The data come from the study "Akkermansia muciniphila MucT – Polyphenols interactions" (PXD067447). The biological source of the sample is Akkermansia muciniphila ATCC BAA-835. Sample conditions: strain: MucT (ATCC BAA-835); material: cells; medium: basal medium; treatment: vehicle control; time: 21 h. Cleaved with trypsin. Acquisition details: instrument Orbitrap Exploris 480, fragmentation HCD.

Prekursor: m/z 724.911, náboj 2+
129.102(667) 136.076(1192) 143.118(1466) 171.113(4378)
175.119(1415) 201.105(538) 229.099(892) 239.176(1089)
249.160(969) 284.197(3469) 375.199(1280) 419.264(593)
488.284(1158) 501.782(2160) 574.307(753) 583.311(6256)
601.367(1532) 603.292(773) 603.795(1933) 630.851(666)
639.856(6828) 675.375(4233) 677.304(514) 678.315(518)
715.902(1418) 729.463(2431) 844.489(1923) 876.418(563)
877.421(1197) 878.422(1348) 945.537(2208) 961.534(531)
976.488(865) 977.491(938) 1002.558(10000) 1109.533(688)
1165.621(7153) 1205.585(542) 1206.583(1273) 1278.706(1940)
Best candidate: VALYGTDKLIAER - almost certain
Calculated monoisotopic mass: 1447.8035 Da; Matched intensity: 80%; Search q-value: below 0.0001; Observed mass: 1447.807 Da; Order taken from the database: A11-E12
Peaks accounted for:
1002.56  y9
1165.62  y10
639.86  y11++
583.31  y10++
171.11  b2
675.38  y12++
284.20  b3
729.46  y6
945.54  y8
501.78  y9++
1278.71  y11
844.49  y7
601.37  y5
143.12  a2
715.90  precursor-H2O++
175.12  y1
375.20  y3
136.08  imm Y
488.28  y4
574.31  y10-H2O++
630.85  y11-H2O++
961.53  b9